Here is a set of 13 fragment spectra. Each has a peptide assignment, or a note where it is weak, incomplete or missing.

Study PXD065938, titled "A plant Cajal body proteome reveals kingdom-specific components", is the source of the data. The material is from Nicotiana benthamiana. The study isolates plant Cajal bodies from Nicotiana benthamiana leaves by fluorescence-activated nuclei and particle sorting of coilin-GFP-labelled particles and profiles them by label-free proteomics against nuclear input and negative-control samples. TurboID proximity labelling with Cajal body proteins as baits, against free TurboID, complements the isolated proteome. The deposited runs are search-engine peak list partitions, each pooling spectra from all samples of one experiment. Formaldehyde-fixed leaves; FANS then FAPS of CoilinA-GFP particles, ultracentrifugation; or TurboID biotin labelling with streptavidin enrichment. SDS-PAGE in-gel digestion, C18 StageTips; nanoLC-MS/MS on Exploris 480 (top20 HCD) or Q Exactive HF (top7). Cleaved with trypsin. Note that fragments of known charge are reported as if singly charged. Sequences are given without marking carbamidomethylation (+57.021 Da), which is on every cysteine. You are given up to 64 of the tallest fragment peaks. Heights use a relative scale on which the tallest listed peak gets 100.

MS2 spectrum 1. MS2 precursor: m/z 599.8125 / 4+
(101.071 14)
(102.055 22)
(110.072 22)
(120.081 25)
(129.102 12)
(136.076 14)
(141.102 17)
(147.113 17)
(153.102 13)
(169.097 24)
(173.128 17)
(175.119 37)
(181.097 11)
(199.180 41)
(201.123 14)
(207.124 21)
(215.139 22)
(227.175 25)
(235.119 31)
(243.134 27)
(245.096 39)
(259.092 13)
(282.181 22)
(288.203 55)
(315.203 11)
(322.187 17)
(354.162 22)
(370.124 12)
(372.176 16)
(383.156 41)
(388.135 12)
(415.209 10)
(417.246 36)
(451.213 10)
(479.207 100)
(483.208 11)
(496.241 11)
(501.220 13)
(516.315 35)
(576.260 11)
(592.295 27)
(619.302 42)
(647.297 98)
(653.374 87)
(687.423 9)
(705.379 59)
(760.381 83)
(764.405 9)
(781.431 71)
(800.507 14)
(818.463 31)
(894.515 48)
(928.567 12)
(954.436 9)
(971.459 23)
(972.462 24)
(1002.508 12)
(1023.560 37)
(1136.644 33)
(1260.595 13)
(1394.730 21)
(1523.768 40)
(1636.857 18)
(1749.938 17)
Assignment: PM[+15.9949]PHPALLEEELEIQHVEIR [0.90] / P[+15.9949]MPHPALLEEELEIQHVEIR [0.05]
Error: +0.1 ppm
Peak identities (first sequence):
* 479.207 = b4
* 647.297 = b6
* 653.374 = y5
* 760.381 = b7
* 781.431 = y6
* 288.203 = y2
* 894.515 = y7
* 619.302 = a6
* 199.180 = internal LL-CO
* 1523.768 = y12
* 245.096 = b2
* 175.119 = y1
* 1023.560 = y8
* 417.246 = y3
* 516.315 = y4
* 1136.644 = y9
* 235.119 = internal PH
* 243.134 = internal LE
* 227.175 = internal LL
* 169.097 = internal PA
* 215.139 = internal LE-CO
* 110.072 = Imm-H
* 102.055 = Imm-E
* 282.181 = internal PAL
* 207.124 = internal PH-CO
* 1394.730 = y11
* 1636.857 = y13
* 141.102 = internal PA-CO
* 1749.938 = y14
* 372.176 = internal LEE
* 101.071 = Imm-Q
* 1260.595 = b11
* 501.220 = internal LEEE
* 259.092 = internal EE
* 388.135 = internal EEE
* 1002.508 = b9
* 370.124 = internal EEE-H2O
* 576.260 = b5
* 181.097 = b2-CH4SO
* 415.209 = b4-CH4SO
* 451.213 = a4
* 764.405 = y6-NH3

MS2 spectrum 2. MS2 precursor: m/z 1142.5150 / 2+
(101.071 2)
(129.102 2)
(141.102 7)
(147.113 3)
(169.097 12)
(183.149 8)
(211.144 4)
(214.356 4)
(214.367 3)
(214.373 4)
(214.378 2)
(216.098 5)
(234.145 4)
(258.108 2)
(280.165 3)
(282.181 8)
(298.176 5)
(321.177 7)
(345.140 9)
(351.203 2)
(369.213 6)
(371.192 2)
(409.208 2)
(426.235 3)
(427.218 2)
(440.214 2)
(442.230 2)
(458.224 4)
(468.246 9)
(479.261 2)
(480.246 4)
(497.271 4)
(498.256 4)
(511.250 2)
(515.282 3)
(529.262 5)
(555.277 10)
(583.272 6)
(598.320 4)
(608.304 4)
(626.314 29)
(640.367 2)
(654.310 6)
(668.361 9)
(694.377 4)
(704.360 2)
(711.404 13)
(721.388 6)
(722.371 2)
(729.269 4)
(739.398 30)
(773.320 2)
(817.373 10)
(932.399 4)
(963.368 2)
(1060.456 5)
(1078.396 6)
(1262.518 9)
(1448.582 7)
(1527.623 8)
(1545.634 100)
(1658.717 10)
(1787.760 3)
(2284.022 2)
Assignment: APISQQ[+0.9840]LPGESDQDYADFSSK [0.95]
Error: -1.1 ppm
Peak identities:
* 1545.634 = y14
* 739.398 = b7
* 626.314 = b6
* 711.404 = a7
* 169.097 = b2
* 1658.717 = y15
* 555.277 = internal PISQQ[+0.9840]
* 817.373 = y7
* 345.140 = internal SQQ[+0.9840]
* 468.246 = y4
* 1262.518 = y11
* 668.361 = internal PISQQ[+0.9840]L
* 1527.623 = y14-H2O
* 183.149 = internal PI-CO
* 282.181 = b3
* 1448.582 = y13
* 141.102 = a2
* 321.177 = y3
* 369.213 = b4
* 583.272 = y5
* 654.310 = y6
* 721.388 = b7-H2O
* 1060.456 = y9
* 216.098 = internal SQ
* 298.176 = internal PIS
* 608.304 = b6-H2O
* 458.224 = internal ISQQ[+0.9840]
* 234.145 = y2
* 480.246 = b5-NH3
* 497.271 = b5
* 598.320 = a6
* 211.144 = internal PI
* 932.399 = y8
* 426.235 = internal PISQ
* 1787.760 = y16
* 147.113 = y1
* 280.165 = internal PIS-H2O
* 722.371 = b7-NH3
* 351.203 = b4-H2O
* 101.071 = Imm-Q
* 479.261 = b5-H2O
* 2284.022 = p
* 258.108 = internal QQ[+0.9840]
* 371.192 = internal QQ[+0.9840]L
* 773.320 = y14++
* 129.102 = y1-H2O

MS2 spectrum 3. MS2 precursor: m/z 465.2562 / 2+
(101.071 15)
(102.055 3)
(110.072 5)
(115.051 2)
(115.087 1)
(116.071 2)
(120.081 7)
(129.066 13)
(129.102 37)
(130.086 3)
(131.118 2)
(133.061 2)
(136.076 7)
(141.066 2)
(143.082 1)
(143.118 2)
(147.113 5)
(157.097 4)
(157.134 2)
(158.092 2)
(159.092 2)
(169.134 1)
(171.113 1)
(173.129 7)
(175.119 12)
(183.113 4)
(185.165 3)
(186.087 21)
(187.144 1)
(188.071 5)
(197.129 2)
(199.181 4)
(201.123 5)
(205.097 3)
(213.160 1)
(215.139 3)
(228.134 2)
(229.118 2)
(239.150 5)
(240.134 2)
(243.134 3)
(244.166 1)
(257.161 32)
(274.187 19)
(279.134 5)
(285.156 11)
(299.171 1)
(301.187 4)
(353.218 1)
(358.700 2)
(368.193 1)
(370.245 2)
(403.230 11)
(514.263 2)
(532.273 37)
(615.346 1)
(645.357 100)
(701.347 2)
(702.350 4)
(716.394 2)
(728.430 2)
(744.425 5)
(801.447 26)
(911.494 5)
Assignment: GAGVIEEVR [0.99]
Error: +0.1 ppm
Cleavage: one end was not made by the enzyme
Peak identities:
* 645.357 = y5
* 532.273 = y4
* 129.102 = internal GV-CO
* 257.161 = y2-NH3
* 801.447 = y7
* 186.087 = b3
* 274.187 = y2
* 101.071 = a2
* 129.066 = b2
* 175.119 = y1
* 285.156 = b4
* 403.230 = y3
* 201.123 = internal EV-CO
* 744.425 = y6
* 157.097 = internal GV
* 185.165 = internal VI-CO
* 102.055 = Imm-E
* 215.139 = internal IE-CO
* 243.134 = internal IE
* 514.263 = y4-H2O
* 158.092 = a3
* 229.118 = internal EV
* 228.134 = internal AGV
* 213.160 = internal VI

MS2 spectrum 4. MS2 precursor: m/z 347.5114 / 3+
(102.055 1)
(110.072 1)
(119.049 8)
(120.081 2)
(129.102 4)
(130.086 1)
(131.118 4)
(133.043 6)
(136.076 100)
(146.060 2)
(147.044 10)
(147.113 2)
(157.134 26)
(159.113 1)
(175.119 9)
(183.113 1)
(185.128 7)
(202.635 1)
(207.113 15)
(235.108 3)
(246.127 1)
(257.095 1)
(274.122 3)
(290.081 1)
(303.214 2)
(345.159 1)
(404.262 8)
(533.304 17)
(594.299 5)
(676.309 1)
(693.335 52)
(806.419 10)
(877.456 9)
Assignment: YALCQ[+0.9840]TKR [0.99]
Error: +0.3 ppm
Peak identities:
* 136.076 = Imm-Y
* 693.335 = y5
* 157.134 = internal AL-CO
* 533.304 = y4
* 207.113 = a2
* 806.419 = y6
* 175.119 = y1
* 877.456 = y7
* 404.262 = y3
* 185.128 = internal AL
* 133.043 = Imm-C(cam)
* 235.108 = b2
* 274.122 = internal LC
* 303.214 = y2
* 202.635 = y3++
* 345.159 = internal ALC
* 290.081 = internal CQ[+0.9840]
* 676.309 = y5-NH3
* 246.127 = internal LC-CO

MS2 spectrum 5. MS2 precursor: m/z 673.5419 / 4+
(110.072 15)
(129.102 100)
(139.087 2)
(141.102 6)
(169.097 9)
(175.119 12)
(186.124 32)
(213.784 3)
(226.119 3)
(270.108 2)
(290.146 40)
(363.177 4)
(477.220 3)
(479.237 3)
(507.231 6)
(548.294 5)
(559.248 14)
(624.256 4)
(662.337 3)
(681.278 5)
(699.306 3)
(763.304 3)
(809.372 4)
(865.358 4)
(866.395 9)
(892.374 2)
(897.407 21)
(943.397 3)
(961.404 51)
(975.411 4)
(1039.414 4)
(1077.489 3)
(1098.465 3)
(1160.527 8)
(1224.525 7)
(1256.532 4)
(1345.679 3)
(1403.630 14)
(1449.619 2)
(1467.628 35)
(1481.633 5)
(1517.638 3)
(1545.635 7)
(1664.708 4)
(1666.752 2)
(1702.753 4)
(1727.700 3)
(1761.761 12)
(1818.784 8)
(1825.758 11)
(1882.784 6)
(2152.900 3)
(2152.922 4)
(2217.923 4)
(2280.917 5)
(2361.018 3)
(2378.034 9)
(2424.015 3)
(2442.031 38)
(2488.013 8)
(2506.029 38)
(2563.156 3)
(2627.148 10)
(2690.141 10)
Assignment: GKPQHNM[+31.9898]GPGGMPNTGHPTGM[+15.9949]PGDDR [0.35] / something else [0.65]
Peak identities:
* 961.404 = y9
* 290.146 = y2
* 2506.029 = y24
* 2442.031 = y24-CH4SO
* 1467.628 = y14
* 186.124 = b2
* 897.407 = y9-CH4SO
* 110.072 = Imm-H
* 1403.630 = y14-CH4SO
* 559.248 = y5
* 175.119 = y1
* 169.097 = b2-NH3
* 2488.013 = y24-H2O
* 1224.525 = b12
* 507.231 = internal PNTGH
* 2280.917 = y22
* 548.294 = b5
* 363.177 = internal PQH
* 865.358 = b8-NH3
* 1256.532 = y12
* 1098.465 = y10
* 226.119 = internal PQ
* 662.337 = b6
* 763.304 = y7
* 477.220 = internal PQHN
* 943.397 = y9-H2O
* 699.306 = y7-CH4SO
* 270.108 = internal PGD
* 1449.619 = y14-H2O

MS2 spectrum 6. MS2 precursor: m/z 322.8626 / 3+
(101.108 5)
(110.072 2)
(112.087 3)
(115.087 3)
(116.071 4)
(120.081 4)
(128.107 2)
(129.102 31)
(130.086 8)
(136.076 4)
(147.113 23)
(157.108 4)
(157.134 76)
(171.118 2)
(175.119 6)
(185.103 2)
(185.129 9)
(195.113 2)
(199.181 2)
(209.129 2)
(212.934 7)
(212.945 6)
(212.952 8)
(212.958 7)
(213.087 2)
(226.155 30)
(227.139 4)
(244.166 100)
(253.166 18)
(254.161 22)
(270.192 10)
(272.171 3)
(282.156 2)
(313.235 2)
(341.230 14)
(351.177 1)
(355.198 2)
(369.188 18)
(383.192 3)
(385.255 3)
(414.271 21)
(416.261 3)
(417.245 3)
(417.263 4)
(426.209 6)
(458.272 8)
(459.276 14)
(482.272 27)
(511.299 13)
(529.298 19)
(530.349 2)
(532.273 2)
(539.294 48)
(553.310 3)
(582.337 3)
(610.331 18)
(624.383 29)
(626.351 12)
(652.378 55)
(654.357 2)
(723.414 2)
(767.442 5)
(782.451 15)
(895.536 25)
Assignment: ALRPN[+0.9840]GLPK [0.99]
Error: +0.2 ppm
Peak identities:
* 244.166 = y2
* 157.134 = a2
* 129.102 = y1-H2O
* 226.155 = y2-H2O
* 482.272 = internal LRPN[+0.9840]
* 895.536 = y8
* 147.113 = y1
* 254.161 = internal RP
* 414.271 = y4
* 529.298 = y5
* 610.331 = b6
* 369.188 = internal RPN[+0.9840]
* 782.451 = y7
* 341.230 = b3
* 626.351 = y6
* 270.192 = internal LR
* 185.129 = b2
* 130.086 = y1-NH3
* 426.209 = internal RPN[+0.9840]G
* 101.108 = Imm-K
* 227.139 = y2-NH3
* 112.087 = Imm-R-NH3
* 383.192 = internal PN[+0.9840]GL
* 553.310 = b5
* 582.337 = a6
* 171.118 = b3++
* 723.414 = b7
* 213.087 = internal PN[+0.9840]
* 313.235 = a3

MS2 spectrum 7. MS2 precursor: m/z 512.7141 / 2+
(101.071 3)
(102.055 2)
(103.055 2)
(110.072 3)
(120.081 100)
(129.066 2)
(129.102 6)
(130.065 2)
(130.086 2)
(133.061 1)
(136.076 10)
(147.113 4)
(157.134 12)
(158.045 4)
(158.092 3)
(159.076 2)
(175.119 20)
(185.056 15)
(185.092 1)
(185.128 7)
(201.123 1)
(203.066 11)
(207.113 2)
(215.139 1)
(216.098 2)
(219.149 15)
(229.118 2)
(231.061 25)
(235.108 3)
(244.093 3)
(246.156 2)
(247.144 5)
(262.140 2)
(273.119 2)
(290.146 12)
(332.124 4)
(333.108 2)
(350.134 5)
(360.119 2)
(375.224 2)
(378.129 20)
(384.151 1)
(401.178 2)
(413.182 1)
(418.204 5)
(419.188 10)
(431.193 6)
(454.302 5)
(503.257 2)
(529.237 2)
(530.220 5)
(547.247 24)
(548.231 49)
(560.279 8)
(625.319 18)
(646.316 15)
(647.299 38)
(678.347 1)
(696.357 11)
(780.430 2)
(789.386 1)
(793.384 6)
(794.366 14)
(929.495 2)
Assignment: DDFVEQ[+0.9840]DR [0.90]
Error: -0.9 ppm
Peak identities:
* 120.081 = Imm-F
* 548.231 = y4
* 647.299 = y5
* 231.061 = b2
* 175.119 = y1
* 378.129 = b3
* 219.149 = internal FV-CO
* 794.366 = y6
* 290.146 = y2
* 203.066 = a2
* 419.188 = y3
* 530.220 = y4-H2O
* 350.134 = a3
* 247.144 = internal FV
* 158.092 = y1-NH3
* 273.119 = y2-NH3
* 102.055 = Imm-E
* 360.119 = b3-H2O
* 229.118 = internal VE
* 401.178 = y3-H2O
* 201.123 = internal VE-CO

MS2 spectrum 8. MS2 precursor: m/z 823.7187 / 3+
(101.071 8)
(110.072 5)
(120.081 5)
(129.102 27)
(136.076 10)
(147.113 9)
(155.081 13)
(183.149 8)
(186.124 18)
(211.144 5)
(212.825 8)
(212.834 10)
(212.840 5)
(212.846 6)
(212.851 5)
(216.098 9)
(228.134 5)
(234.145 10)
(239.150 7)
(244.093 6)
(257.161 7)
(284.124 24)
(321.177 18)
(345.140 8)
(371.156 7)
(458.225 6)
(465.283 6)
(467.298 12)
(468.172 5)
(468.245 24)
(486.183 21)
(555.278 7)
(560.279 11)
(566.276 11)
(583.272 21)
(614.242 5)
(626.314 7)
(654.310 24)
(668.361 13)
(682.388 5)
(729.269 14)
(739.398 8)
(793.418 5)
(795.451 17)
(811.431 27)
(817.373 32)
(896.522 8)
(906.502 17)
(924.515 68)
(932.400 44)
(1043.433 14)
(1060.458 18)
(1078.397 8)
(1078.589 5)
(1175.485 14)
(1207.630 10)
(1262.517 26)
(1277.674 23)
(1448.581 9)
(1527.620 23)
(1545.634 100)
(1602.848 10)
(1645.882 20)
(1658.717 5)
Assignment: GKAPISQQ[+0.9840]LPGESDQDYADFSSK [0.95] / GKAPISQ[+0.9840]QLPGESDQDYADFSSK [0.05]
Error: -0.0 ppm
Peak identities (first sequence):
* 1545.634 = y14
* 924.515 = b9
* 932.400 = y8
* 817.373 = y7
* 129.102 = y1-H2O
* 811.431 = b8
* 1262.517 = y11
* 654.310 = y6
* 468.245 = y4
* 284.124 = internal PGE
* 1527.620 = y14-H2O
* 486.183 = internal PGESD
* 583.272 = y5
* 186.124 = b2
* 1060.458 = y9
* 321.177 = y3
* 906.502 = b9-H2O
* 1043.433 = y9-NH3
* 1175.485 = y10
* 668.361 = internal PISQQ[+0.9840]L
* 155.081 = internal PG
* 467.298 = b5
* 1207.630 = b12
* 234.145 = y2
* 136.076 = Imm-Y
* 147.113 = y1
* 1448.581 = y13
* 216.098 = internal SQ
* 345.140 = internal SQQ[+0.9840]
* 183.149 = internal PI-CO
* 896.522 = a9
* 101.071 = Imm-Q
* 555.278 = internal PISQQ[+0.9840]
* 257.161 = b3
* 371.156 = internal PGES
* 239.150 = b3-H2O
* 244.093 = internal DQ
* 458.225 = internal ISQQ[+0.9840]
* 1078.589 = b11
* 682.388 = b7
* 793.418 = b8-H2O
* 120.081 = b3-H2O++
* 1658.717 = y15
* 614.242 = internal PGESDQ
* 211.144 = internal PI

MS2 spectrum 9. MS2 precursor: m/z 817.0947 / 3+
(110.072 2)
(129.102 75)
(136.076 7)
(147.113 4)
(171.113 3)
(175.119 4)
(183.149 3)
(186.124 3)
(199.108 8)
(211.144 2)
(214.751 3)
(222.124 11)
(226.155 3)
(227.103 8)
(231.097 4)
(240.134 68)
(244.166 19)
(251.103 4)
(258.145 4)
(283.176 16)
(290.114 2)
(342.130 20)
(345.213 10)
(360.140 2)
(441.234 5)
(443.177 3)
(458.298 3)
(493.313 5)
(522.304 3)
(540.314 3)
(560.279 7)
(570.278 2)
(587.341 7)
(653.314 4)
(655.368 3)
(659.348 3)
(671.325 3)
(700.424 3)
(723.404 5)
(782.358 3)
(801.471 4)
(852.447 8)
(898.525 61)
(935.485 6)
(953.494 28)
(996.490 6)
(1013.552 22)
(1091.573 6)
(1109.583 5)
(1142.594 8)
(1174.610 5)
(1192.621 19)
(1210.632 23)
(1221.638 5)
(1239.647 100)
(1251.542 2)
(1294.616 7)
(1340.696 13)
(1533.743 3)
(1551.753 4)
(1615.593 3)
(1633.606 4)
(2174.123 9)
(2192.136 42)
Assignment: EKPGKPVIEETPEEPTLEVTPK with an M+2 precursor [0.90]
Peak identities:
* 1239.647 = y11
* 129.102 = y1-H2O
* 240.134 = b2-H2O
* 1013.552 = y9
* 342.130 = internal EET-H2O
* 244.166 = y2
* 283.176 = internal KPG
* 1340.696 = y12
* 345.213 = y3
* 1142.594 = y10
* 441.234 = internal EPTL
* 1221.638 = y11-H2O
* 147.113 = y1
* 258.145 = b2
* 522.304 = b5-H2O
* 540.314 = b5
* 226.155 = y2-H2O
* 360.140 = internal EET

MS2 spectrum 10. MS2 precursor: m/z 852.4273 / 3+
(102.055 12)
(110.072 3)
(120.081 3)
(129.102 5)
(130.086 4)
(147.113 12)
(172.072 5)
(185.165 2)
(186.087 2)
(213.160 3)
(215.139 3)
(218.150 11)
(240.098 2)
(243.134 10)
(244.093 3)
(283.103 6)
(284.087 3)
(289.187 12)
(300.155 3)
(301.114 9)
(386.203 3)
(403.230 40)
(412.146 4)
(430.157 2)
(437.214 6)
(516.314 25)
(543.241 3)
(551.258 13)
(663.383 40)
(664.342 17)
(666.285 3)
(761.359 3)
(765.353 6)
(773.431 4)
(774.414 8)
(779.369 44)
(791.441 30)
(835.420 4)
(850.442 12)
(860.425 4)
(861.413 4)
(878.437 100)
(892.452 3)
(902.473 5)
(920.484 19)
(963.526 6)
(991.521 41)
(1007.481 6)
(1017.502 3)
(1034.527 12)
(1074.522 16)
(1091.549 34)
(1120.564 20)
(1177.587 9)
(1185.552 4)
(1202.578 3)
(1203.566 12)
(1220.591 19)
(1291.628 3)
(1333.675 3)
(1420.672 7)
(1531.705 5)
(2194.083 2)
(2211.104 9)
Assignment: no reliable match

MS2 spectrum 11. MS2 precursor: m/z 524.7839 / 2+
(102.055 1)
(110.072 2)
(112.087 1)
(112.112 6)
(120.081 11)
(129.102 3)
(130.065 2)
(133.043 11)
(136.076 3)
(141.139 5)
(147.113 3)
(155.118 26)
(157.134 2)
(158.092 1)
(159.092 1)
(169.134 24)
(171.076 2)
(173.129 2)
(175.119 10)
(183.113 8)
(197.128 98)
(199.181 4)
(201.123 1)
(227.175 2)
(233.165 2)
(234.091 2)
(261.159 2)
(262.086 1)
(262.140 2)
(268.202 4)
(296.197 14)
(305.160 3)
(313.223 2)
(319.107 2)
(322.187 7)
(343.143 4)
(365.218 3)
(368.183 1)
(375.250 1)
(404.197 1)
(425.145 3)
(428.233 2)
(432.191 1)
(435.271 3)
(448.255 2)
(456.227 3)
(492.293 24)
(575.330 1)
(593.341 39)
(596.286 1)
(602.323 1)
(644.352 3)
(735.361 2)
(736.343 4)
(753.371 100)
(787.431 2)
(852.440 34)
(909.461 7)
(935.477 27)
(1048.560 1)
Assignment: [+26.0157]-IGVCTGIFR [0.90]
Error: -0.3 ppm
Peak identities:
* 753.371 = y6
* 197.128 = b2
* 593.341 = y5
* 852.440 = y7
* 169.134 = a2
* 492.293 = y4
* 296.197 = b3
* 120.081 = Imm-F
* 133.043 = Imm-C(cam)
* 175.119 = y1
* 909.461 = y8
* 322.187 = y2
* 112.112 = a1
* 268.202 = a3
* 736.343 = y6-NH3
* 305.160 = y2-NH3
* 435.271 = y3
* 456.227 = b4
* 735.361 = y6-H2O
* 261.159 = internal IF
* 234.091 = internal CT-CO
* 428.233 = a4
* 233.165 = internal IF-CO
* 319.107 = internal CTG
* 1048.560 = p
* 262.086 = internal CT
* 596.286 = b6-H2O
* 432.191 = internal CTGI
* 575.330 = y5-H2O
* 158.092 = y1-NH3
* 112.087 = Imm-R-NH3
* 368.183 = y6-H2O++

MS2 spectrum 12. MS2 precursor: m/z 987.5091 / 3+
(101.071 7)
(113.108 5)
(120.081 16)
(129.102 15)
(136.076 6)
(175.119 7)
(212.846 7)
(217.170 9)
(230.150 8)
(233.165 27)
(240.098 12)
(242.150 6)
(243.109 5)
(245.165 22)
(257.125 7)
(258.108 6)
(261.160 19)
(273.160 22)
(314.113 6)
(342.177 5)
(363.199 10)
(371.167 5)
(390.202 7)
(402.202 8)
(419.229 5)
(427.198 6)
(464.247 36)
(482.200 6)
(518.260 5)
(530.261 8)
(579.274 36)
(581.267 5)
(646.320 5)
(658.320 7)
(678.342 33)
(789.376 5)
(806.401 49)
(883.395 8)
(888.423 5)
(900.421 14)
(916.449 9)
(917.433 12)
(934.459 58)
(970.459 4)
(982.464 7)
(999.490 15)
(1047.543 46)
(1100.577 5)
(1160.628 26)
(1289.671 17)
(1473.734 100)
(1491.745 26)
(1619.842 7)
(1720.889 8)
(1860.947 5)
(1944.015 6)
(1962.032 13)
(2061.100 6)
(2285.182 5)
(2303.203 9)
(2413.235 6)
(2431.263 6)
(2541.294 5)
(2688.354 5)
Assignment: FLEQQNQVLQTK[+27.9949]WELLQQVDTSTR [0.85] / something else [0.15]
Error: +0.5 ppm
Peak identities:
* 934.459 = y8
* 806.401 = y7
* 1047.543 = y9
* 579.274 = y5
* 464.247 = y4
* 678.342 = y6
* 233.165 = a2
* 1160.628 = y10
* 261.160 = b2
* 1289.671 = y11
* 120.081 = Imm-F
* 917.433 = y8-NH3
* 240.098 = internal EQ-H2O
* 363.199 = y3
* 916.449 = y8-H2O
* 175.119 = y1
* 257.125 = internal QQ
* 390.202 = b3
* 101.071 = Imm-Q
* 242.150 = internal LQ
* 258.108 = internal EQ
* 243.109 = internal QN
* 342.177 = internal NQV
* 371.167 = internal QQN
* 518.260 = b4
* 1100.577 = b9
* 1860.947 = y15
* 789.376 = y7-NH3
* 888.423 = b7
* 646.320 = b5
* 970.459 = b8-NH3

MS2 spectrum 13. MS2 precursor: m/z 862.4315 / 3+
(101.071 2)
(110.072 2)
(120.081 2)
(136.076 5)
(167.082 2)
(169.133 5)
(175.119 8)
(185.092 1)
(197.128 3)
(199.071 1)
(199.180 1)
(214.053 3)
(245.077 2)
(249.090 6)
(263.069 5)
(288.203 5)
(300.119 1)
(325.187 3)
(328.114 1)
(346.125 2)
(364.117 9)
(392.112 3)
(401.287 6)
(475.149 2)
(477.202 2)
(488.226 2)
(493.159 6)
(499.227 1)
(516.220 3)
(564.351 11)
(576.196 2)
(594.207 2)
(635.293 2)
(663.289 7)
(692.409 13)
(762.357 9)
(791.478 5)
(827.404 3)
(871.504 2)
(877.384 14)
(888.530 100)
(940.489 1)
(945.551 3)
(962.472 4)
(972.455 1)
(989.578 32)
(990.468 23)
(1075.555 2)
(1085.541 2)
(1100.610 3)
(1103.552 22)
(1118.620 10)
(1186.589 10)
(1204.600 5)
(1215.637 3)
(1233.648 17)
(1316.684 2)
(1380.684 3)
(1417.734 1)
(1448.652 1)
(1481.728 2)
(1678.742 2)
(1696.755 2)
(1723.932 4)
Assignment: YSQHFVDLLTM[+15.9949]DETPVQYLLR with an M+1 precursor [0.99]
Peak identities:
* 888.530 = y7
* 989.578 = y8
* 990.468 = b8
* 1103.552 = b9
* 1233.648 = y10
* 877.384 = b7
* 692.409 = y5
* 564.351 = y4
* 1118.620 = y9
* 1186.589 = b10-H2O
* 364.117 = internal TM[+15.9949]D
* 762.357 = b6
* 175.119 = y1
* 663.289 = b5
* 249.090 = internal TM[+15.9949]
* 493.159 = internal TM[+15.9949]DE
* 401.287 = y3
* 791.478 = y6
* 263.069 = internal M[+15.9949]D
* 1204.600 = b10
* 169.133 = internal PV-CO
* 288.203 = y2
* 136.076 = Imm-Y
* 962.472 = a8
* 516.220 = b4
* 1380.684 = y11
* 325.187 = internal PVQ
* 392.112 = internal M[+15.9949]DE
* 1215.637 = y10-H2O
* 1100.610 = y9-H2O
* 197.128 = internal PV
* 120.081 = Imm-F
* 346.125 = internal DET
* 1085.541 = b9-H2O
* 245.077 = internal DE
* 1075.555 = a9
* 110.072 = Imm-H
* 488.226 = a4
* 477.202 = internal LTM[+15.9949]D
* 635.293 = a5
* 1316.684 = y11-CH4SO
* 871.504 = y7-NH3
* 101.071 = Imm-Q
* 1481.728 = y12
* 1678.742 = b14-H2O
* 1696.755 = b14
* 972.455 = b8-H2O
* 328.114 = internal DET-H2O
* 1417.734 = y12-CH4SO
* 1448.652 = b12-H2O
* 499.227 = internal HFVD